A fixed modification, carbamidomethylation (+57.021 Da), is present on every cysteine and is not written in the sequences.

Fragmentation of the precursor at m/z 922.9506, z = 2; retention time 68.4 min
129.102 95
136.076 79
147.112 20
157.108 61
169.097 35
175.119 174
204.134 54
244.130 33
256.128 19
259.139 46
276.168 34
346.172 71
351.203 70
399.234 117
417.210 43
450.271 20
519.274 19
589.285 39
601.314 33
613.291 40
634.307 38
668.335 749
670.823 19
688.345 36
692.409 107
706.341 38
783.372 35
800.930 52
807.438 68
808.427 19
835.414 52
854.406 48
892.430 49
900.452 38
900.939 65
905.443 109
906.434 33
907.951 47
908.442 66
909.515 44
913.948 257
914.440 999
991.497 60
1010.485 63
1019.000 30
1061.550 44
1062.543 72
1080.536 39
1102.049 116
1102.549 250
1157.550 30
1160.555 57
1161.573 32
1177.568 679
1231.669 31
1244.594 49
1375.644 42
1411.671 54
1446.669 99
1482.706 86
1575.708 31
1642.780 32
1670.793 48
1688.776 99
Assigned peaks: y1 at 175.119; y2 at 276.168; y6 at 668.335; y7 at 783.372; y8 at 854.406; y10 at 1010.485; y11 at 1157.550; y12 at 1244.594; y13 at 1375.644; y14 at 1446.669; y15 at 1575.708; y16 at 1688.776; b3 at 399.234; b5 at 601.314; b6 at 688.345; b7 at 835.414; b8 at 892.430; b9 at 991.497; b10 at 1062.543; b11 at 1177.568; b11++ at 589.285; b12++ at 670.823; b13 at 1411.671; b13++ at 706.341; b14 at 1482.706; b16 at 1670.793; y1-H2O at 157.108; y2-NH3 at 259.139; y3-NH3 at 346.172; y4-NH3 at 417.210; b11-NH3 at 1160.555; p-H2O++ at 913.948; p-NH3++ at 914.440; imm. Y at 136.076
Putative peptide: RLEAMSFGVADYAASTR [0.99]
Modified residues: none
Formula: C79H125N23O26S
Error: -1.1 ppm
Explained intensity: 73%
Backbone bonds with an ion: 16 of 16
Order taken from the database: none

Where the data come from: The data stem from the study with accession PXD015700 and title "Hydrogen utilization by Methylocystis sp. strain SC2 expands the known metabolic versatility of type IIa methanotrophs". Biological source: Methylocystis hydrogenophila. Sample details: strain: SC2; material: cells. The protease used was trypsin. Measurements were performed with Q Exactive as the instrument.